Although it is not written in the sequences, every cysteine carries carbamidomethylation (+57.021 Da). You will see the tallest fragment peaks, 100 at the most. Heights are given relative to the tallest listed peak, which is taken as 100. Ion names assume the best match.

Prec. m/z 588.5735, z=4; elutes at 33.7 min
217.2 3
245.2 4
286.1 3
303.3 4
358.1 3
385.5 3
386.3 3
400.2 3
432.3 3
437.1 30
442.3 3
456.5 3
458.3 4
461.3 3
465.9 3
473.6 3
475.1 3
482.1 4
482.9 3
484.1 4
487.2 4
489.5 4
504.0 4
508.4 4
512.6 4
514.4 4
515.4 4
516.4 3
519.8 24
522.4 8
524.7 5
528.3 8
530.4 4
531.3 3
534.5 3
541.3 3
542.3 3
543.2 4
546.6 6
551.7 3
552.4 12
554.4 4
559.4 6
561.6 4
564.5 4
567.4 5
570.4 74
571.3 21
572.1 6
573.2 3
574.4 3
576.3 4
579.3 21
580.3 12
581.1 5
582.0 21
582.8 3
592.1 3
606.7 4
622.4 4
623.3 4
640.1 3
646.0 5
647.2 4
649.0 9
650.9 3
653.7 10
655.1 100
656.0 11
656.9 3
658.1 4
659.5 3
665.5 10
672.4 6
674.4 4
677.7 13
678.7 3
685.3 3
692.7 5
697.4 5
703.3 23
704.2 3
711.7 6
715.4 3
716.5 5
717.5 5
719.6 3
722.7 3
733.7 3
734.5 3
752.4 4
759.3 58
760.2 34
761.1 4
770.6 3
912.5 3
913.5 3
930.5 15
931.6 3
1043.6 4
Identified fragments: 303.3 = y2 +KR, 432.3 = y3 +E, 770.6 = y7, 655.1 = y12²⁺, 437.1 = y12³⁺, 665.5 = y18³⁺, 703.3 = y19³⁺ +L, 245.2 = b2 +PF, 487.2 = b4 +LE, 715.4 = b6 +LD, 930.5 = b8 +TN, 1043.6 = b9 +L, 522.4 = b9²⁺, 528.3 = y4-NH3, 570.4 = y10²⁺ or b10²⁺, 931.6 = b8 isotope
Sequence: PFLELDTNLPADRVPAGLEKR (very strong)
Mods: none | Calculated monoisotopic mass: 2350.2645 Da | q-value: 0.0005 | Protein: D-dopachrome decarboxylase (DDT, A0A9L0T8N9) | Order taken from the database: P1-F2, L5-D6, T7-N8, P10-V14, P15-L18, K20-R21

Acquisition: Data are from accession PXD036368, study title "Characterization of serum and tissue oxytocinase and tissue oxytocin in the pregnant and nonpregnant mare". Sample: Equus caballus. The peptides come from proteins digested with trypsin. Note that the instrument was Orbitrap Fusion. Fragment masses are of low resolution, good to about 0.5 m/z.